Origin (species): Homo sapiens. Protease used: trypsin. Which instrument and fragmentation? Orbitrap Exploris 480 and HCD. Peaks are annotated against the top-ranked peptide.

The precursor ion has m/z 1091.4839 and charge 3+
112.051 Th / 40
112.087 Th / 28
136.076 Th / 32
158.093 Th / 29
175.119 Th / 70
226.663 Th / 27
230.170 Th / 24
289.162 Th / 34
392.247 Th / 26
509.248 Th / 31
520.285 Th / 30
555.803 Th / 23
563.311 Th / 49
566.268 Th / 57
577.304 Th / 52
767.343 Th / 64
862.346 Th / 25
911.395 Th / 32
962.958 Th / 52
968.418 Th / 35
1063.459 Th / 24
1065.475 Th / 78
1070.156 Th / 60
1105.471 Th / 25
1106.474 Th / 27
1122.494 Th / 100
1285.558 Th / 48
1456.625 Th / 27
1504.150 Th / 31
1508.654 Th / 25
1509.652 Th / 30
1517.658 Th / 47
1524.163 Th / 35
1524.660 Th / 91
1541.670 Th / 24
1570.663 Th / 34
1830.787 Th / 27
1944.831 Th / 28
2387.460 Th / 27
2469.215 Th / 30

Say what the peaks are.
112.087 is immonium R-NH3, 136.076 is immonium Y, 158.093 is y1-NH3, 175.119 is y1, 289.162 is y3, 392.247 is b1, 509.248 is y5, 563.311 is b3, 566.268 is y6, 767.343 is y9, 911.395 is y11, 968.418 is y12, 1065.475 is y13, 1070.156 is precursor-CH4SO³⁺, 1105.471 is y14-NH3, 1106.474 is y14-NH3+i, 1122.494 is y14, 1285.558 is y15, 1456.625 is y17, 1570.663 is y19, 1830.787 is y21, 1944.831 is y23

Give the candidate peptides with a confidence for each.
(tmtpro)-SGNFGGSRNM(ox)GGPYGGGNYGPGGSGGSGGYGGR - very high, 99%